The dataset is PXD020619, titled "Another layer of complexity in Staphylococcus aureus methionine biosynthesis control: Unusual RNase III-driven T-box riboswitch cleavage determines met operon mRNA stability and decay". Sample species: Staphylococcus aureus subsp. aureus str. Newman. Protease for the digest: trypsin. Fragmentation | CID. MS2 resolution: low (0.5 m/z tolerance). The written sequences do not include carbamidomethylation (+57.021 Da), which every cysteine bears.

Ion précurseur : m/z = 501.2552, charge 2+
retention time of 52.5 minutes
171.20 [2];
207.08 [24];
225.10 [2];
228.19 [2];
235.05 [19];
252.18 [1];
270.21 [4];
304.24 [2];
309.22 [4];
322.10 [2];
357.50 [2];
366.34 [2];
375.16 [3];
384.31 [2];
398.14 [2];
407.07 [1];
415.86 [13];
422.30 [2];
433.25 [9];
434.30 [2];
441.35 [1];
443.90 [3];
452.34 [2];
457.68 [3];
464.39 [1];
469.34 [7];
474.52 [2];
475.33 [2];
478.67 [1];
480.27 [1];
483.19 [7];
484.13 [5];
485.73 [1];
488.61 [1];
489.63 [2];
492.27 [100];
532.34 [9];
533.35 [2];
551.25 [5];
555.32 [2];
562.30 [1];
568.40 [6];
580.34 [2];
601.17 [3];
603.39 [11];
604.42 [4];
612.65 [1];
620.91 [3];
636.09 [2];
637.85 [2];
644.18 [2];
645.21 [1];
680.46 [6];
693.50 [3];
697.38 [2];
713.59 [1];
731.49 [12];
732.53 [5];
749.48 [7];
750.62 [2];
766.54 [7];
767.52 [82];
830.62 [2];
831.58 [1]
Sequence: SFSEELGPK[+8.0142]
Match confidence: 99%
Other candidates: n/a
Mods: a heavy SILAC label on K9 | Formula: C38[13C]6H68N8[15N]2O16 | Mass error: +0.2 ppm | Matched intensity: 63% | Source protein: Oxidoreductase, short chain dehydrogenase/reductase family protein (NWMN_2229, A0A0H3KEP6) | Position in protein: 211-219 | Protein's organism: Staphylococcus aureus | Precursor neutral mass: 1000.496 Da
Annotation:
171.20 [2] none;
207.08 [24] a2;
225.10 [2] none;
228.19 [2] none;
235.05 [19] b2;
252.18 [1] none;
270.21 [4] none;
304.24 [2] b3-H2O;
309.22 [4] y3;
322.10 [2] none;
357.50 [2] none;
366.34 [2] none;
375.16 [3] none;
384.31 [2] none;
398.14 [2] none;
407.07 [1] none;
415.86 [13] none;
422.30 [2] y4;
433.25 [9] b4-H2O;
434.30 [2] b4-H2O 13C;
441.35 [1] none;
443.90 [3] none;
452.34 [2] none;
457.68 [3] none;
464.39 [1] none;
469.34 [7] none;
474.52 [2] none;
475.33 [2] none;
478.67 [1] none;
480.27 [1] none;
483.19 [7] none;
484.13 [5] none;
485.73 [1] none;
488.61 [1] none;
489.63 [2] none;
492.27 [100] precursor-H2O²⁺;
532.34 [9] none;
533.35 [2] none;
551.25 [5] y5;
555.32 [2] none;
562.30 [1] none;
568.40 [6] none;
580.34 [2] none;
601.17 [3] none;
603.39 [11] none;
604.42 [4] none;
612.65 [1] none;
620.91 [3] none;
636.09 [2] none;
637.85 [2] none;
644.18 [2] none;
645.21 [1] none;
680.46 [6] y6;
693.50 [3] b6;
697.38 [2] none;
713.59 [1] none;
731.49 [12] none;
732.53 [5] none;
749.48 [7] y7-H2O;
750.62 [2] y7-H2O 13C;
766.54 [7] none;
767.52 [82] y7;
830.62 [2] none;
831.58 [1] none